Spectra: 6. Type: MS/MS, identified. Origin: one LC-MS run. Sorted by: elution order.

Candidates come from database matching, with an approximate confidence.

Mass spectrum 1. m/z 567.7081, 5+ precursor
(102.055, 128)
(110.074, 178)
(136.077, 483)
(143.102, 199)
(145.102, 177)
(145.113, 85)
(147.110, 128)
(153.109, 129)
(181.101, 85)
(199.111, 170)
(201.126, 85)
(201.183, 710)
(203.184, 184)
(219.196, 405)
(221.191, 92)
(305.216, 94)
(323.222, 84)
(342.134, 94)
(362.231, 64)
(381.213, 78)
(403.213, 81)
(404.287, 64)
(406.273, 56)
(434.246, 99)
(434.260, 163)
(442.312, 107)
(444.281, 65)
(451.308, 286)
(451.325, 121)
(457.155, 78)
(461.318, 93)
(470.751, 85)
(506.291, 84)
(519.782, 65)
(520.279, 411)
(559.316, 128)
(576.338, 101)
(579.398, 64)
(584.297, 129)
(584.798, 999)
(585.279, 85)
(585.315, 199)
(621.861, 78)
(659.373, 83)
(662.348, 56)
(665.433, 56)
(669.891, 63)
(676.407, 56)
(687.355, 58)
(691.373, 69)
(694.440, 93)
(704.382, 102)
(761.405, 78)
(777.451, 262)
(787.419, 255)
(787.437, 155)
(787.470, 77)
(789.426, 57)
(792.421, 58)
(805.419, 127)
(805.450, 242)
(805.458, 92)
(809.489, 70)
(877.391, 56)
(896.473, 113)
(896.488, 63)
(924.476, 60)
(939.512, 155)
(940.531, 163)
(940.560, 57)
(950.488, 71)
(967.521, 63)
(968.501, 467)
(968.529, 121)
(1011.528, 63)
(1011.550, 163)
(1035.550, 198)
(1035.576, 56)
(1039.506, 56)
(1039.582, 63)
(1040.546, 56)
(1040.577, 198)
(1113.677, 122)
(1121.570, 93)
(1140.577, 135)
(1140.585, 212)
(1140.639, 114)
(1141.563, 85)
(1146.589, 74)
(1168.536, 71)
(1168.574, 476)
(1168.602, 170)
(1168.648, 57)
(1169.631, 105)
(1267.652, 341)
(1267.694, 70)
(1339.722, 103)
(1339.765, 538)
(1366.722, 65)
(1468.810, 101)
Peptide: (itraq8)-RDGATYAEVVEPEDDK(itraq8)K(itraq8) 99%
Error: -6.5 ppm
Labelled peaks:
102.055 → imm(E)
136.077 → imm(Y)
442.312 → y2²⁺
451.325 → y1
457.155 → internal-PEDD
461.318 → b1
520.279 → b7²⁺
559.316 → b2-NH3
576.338 → b2
584.798 → b8²⁺
621.861 → y5²⁺
777.451 → a5
787.437 → b5-H2O
805.450 → b5
950.488 → b6-H2O
968.501 → b6
1113.677 → y4
1121.570 → y15-NH3²⁺
1168.602 → b8
1267.652 → b9
1339.765 → y6
1366.722 → b10
1468.810 → y7

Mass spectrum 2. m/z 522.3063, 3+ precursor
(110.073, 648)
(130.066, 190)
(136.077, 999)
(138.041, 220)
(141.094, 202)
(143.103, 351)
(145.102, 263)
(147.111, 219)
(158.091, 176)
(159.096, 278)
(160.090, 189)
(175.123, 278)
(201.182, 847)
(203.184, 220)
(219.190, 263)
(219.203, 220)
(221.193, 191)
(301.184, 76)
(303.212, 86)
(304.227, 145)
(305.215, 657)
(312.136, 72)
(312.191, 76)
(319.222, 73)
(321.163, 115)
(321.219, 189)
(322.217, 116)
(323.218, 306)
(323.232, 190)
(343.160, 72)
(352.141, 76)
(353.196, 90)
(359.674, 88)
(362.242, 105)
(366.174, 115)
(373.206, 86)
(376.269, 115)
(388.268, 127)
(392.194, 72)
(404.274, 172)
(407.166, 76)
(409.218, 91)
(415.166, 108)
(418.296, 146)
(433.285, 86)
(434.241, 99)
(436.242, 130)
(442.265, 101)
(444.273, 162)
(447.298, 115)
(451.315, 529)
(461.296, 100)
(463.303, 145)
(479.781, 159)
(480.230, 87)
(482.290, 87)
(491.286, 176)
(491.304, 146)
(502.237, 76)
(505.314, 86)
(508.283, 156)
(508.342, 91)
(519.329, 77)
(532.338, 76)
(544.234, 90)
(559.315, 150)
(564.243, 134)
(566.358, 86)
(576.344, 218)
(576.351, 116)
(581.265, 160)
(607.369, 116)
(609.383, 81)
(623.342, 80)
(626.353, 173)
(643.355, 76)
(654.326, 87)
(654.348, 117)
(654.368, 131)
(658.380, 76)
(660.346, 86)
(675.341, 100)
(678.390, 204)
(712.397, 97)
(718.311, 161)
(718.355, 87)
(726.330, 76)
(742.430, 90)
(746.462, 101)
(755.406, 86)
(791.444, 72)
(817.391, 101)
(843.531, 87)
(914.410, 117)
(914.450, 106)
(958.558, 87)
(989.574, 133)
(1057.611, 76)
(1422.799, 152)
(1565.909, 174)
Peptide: (itraq8)-RDPTLAVVAYR 95%
Error: -4.4 ppm
Labelled peaks:
136.077 → imm(Y)
158.091 → y1-NH3
392.194 → y3-NH3
409.218 → y3
444.273 → b5²⁺
479.781 → b6²⁺
508.283 → y4
559.315 → b2-NH3
576.344 → b2
678.390 → y6
958.558 → b6
989.574 → y9
1057.611 → b7

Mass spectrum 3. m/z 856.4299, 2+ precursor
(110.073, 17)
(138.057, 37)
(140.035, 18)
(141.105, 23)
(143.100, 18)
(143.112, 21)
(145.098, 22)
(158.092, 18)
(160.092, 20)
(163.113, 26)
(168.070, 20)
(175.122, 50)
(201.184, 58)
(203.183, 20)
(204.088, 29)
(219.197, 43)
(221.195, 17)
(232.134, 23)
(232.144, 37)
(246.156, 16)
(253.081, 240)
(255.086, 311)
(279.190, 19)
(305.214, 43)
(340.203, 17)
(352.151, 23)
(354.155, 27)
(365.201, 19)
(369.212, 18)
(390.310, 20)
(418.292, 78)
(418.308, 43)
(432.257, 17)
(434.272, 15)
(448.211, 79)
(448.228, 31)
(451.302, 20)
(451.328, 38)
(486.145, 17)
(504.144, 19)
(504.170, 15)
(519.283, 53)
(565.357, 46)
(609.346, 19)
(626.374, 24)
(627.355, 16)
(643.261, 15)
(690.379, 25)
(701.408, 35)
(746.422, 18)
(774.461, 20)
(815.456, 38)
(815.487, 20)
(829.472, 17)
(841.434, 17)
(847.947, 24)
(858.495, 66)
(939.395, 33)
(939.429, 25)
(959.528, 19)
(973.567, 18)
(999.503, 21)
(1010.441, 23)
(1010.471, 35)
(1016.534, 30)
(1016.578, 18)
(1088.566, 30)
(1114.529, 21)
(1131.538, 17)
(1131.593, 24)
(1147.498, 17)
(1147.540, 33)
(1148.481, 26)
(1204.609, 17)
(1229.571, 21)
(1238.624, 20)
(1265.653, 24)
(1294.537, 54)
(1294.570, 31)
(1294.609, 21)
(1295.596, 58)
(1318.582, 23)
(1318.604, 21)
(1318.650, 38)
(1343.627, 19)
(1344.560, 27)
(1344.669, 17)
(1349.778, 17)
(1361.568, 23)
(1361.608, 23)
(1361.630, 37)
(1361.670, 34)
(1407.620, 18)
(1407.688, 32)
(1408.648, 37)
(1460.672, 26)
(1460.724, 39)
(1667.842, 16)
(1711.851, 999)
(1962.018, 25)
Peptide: (itraq8)-IFHAGTAFDSEGR 90%
Error: -10.5 ppm
Labelled peaks:
110.073 → imm(H)
158.092 → y1-NH3
232.134 → y2
418.292 → b1
448.211 → y4
565.357 → b2
939.395 → y9
1010.441 → y10
1147.498 → y11
1294.570 → y12
1711.851 → parent

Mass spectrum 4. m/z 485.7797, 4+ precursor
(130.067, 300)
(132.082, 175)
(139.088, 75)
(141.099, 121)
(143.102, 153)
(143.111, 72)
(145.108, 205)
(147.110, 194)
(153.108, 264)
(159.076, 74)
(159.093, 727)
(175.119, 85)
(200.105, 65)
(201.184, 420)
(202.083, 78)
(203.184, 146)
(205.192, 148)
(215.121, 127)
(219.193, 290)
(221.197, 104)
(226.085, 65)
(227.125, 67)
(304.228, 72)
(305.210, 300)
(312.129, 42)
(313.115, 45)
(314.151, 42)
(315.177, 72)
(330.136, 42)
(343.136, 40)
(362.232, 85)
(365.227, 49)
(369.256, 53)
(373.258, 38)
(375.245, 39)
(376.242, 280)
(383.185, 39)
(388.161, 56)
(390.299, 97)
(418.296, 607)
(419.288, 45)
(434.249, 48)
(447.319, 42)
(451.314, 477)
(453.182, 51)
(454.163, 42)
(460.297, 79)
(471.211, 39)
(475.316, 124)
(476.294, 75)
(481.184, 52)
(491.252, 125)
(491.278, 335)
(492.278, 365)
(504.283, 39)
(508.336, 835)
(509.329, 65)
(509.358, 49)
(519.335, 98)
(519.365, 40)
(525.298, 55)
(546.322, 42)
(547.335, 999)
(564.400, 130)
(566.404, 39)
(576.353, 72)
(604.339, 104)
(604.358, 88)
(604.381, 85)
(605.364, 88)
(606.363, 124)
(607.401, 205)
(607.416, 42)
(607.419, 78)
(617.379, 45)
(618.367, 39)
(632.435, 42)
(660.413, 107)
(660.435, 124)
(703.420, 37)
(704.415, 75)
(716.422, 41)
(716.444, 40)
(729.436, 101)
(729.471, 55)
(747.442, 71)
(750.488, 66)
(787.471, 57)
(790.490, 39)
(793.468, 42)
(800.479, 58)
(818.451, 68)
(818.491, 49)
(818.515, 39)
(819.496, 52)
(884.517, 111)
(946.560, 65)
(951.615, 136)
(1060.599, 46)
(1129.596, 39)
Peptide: (itraq8)-IEISAQNSWVGK(itraq8) 99%
Error: -4.7 ppm
Labelled peaks:
159.093 → imm(W)
305.210 → cleaved tag
312.129 → internal-QNS-H2O
330.136 → internal-QNS
388.161 → internal-NSW
390.299 → a1
418.296 → b1
451.314 → y1
508.336 → y2
519.335 → a2
547.335 → b2
607.401 → y3
632.435 → a3
660.413 → b3
729.436 → b4-H2O
747.442 → b4
790.490 → a5
793.468 → y4
800.479 → b5-H2O
818.491 → b5
819.496 → b5 13C
946.560 → b6
1060.599 → b7
1129.596 → b8-H2O

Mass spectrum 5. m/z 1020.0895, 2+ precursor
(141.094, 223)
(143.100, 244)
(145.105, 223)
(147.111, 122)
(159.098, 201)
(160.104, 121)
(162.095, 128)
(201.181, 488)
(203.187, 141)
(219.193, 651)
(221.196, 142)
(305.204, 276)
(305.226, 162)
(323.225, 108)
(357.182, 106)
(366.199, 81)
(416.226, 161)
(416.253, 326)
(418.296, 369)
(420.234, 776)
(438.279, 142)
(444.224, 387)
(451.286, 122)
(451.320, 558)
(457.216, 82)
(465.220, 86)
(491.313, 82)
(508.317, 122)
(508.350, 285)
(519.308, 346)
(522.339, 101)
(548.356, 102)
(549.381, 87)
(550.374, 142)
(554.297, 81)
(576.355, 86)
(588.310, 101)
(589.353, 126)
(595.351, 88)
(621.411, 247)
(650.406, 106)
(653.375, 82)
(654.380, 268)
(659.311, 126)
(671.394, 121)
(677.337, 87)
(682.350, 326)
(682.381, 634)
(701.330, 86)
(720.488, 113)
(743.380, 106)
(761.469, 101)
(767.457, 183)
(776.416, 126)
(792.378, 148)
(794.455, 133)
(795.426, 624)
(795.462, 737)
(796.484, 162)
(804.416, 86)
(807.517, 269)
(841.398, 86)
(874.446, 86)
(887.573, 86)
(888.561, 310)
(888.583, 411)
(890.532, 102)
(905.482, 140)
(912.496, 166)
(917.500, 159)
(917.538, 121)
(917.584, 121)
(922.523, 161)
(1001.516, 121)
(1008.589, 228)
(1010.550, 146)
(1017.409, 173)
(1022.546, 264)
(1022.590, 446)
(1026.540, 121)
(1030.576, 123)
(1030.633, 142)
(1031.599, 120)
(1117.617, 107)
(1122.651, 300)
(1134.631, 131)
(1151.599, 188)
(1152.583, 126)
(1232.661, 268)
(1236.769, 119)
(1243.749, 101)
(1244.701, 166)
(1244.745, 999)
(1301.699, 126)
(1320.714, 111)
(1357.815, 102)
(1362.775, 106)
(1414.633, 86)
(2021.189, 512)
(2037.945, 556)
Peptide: (itraq8)-IGNNTIISDSVIGK(itraq8) 90%
Error: -11.7 ppm
Labelled peaks:
418.296 → b1
451.320 → y1
491.313 → y2-NH3
589.353 → b3
621.411 → y3
720.488 → y4
807.517 → y5
917.538 → b6
1030.633 → b7
1122.651 → y8
1232.661 → b9
1301.699 → b10-H2O

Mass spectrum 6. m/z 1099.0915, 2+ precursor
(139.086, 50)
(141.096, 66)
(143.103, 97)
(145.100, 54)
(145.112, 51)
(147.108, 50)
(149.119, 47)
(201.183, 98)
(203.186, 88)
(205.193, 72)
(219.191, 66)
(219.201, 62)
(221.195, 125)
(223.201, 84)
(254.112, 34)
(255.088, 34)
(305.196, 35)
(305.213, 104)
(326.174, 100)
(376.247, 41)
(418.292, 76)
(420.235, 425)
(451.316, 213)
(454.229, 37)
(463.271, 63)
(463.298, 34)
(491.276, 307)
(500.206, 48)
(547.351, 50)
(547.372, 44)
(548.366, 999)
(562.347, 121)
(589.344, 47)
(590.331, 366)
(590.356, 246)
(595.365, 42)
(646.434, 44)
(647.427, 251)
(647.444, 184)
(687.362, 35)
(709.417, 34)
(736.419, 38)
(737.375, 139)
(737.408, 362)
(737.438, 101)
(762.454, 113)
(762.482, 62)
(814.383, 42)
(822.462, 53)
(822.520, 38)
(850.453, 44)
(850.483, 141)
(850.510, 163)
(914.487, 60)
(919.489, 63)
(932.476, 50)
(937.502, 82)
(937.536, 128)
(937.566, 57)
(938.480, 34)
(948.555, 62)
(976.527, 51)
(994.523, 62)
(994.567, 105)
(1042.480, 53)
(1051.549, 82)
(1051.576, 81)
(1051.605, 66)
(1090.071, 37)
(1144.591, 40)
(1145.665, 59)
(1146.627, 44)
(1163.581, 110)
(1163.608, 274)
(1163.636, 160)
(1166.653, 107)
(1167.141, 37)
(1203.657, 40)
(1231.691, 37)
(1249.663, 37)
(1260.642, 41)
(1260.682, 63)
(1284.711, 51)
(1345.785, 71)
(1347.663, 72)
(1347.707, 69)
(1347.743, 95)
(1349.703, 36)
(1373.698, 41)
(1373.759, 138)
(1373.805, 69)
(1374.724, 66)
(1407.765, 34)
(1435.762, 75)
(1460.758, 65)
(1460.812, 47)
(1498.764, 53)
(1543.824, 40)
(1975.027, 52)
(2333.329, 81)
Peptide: (itraq8)-DAVFLSGGPTWDVPK(itraq8) 99%
Error: -16.2 ppm
Labelled peaks:
305.213 → cleaved tag
420.235 → b1
451.316 → y1
491.276 → b2
548.366 → y2
562.347 → a3
590.356 → b3
647.444 → y3
709.417 → a4
737.408 → b4
762.454 → y4
850.510 → b5
937.536 → b6
948.555 → y5
976.527 → b7-H2O
994.567 → b7
1051.576 → b8
1146.627 → y7
1203.657 → y8
1249.663 → b10
1260.682 → y9
1347.707 → y10
1435.762 → b11
1460.812 → y11

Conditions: Sample source (organism): Arachis hypogaea. Sample conditions: run type: fraction series; material: shell; extract: high-pH reversed-phase peptide fraction; itraq channels: mixed treatment conditions. For digestion, trypsin was used. Measurements were performed with TripleTOF 5600 as the instrument.